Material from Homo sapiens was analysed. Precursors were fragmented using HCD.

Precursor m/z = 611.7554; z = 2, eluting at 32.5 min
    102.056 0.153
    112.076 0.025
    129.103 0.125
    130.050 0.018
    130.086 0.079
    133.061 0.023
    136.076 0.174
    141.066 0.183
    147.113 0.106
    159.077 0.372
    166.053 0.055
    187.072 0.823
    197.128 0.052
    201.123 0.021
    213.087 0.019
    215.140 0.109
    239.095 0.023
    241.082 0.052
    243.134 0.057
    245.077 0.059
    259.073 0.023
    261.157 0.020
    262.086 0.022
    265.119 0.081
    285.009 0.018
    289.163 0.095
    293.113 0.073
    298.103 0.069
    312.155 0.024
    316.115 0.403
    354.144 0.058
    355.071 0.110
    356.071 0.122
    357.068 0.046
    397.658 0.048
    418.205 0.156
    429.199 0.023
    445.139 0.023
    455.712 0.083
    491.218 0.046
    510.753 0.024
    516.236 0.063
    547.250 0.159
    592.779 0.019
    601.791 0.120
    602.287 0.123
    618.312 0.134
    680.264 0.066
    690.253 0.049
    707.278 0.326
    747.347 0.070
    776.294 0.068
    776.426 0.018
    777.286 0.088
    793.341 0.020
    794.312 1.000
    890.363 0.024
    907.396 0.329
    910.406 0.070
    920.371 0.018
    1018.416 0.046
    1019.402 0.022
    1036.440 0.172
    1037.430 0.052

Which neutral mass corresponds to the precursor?
Using (m/z − 1.00728) × 2, the mass is 1221.496 Da.

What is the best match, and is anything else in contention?
GEELSC(+57.02)EERN (99%)

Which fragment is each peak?
133.061 → y1
289.163 → y2
418.205 → y3
547.250 → y4
707.278 → y5
354.144 → y5 2+
794.312 → y6
397.658 → y6 2+
907.396 → y7
1036.440 → y8
187.072 → b2
316.115 → b3
429.199 → b4
516.236 → b5
690.253 → y5-NH3
776.294 → y6-H2O
777.286 → y6-NH3
890.363 → y7-NH3
298.103 → b3-H2O
159.077 → a2
201.123 → int LS
215.140 → int EL-CO
243.134 → int EL
102.056 → imm. E

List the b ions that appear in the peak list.
b2, b3, b4 and b5.